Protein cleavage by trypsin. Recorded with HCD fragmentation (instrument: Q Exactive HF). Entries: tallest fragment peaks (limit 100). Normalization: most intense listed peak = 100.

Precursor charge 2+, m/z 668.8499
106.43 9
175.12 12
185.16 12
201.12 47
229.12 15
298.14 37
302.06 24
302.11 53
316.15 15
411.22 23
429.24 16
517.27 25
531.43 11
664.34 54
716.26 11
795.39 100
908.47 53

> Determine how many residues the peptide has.
12 amino acid residues.

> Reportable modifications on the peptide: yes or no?
No modification to report.

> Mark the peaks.
175.12 = y1, 517.27 = y5, 664.34 = y6, 795.39 = y7, 908.47 = y8, 229.12 = b2, 316.15 = b3, 429.24 = b4, 298.14 = b3-H2O, 411.22 = b4-H2O, 201.12 = a2

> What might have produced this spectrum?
{"DLSLIMFPSGTR": 0.99}

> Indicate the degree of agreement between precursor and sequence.
-0.3 ppm, based on a calculated m/z of 668.8501.